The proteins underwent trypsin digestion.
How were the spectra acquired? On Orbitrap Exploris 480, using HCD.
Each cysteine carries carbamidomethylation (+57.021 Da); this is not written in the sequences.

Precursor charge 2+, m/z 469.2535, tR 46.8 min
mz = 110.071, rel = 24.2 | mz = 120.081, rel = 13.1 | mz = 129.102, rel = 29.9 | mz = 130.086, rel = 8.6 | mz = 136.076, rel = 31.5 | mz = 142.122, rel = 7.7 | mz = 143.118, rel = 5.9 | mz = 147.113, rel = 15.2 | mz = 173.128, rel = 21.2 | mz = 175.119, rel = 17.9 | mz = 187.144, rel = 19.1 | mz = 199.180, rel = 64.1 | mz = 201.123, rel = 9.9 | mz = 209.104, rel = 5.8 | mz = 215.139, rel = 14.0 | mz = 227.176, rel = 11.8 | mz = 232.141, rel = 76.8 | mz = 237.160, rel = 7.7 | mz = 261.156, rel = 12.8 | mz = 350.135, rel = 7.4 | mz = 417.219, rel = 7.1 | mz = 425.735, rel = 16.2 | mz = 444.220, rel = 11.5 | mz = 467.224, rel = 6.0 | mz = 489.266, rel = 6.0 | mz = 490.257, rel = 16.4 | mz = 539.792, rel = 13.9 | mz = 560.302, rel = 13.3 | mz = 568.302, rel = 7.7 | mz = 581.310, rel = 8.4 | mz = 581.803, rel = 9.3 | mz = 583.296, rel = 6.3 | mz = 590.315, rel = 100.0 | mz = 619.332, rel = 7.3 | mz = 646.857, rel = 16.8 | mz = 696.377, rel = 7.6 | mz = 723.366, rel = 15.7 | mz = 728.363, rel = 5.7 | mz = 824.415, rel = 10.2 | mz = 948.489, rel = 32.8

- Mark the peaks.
  y1 +K at 147.113, y2 +N at 261.156, y4 +DI at 489.266, y5 +A at 560.302, y6 +Y at 723.366, y7 +T at 824.415, b2 +LT at 215.139, y1-H2O at 129.102, y1-NH3 at 130.086, a2 at 187.144, internal YAD at 350.135, Imm-Y at 136.076

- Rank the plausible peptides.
  1. LTYADINK | 99%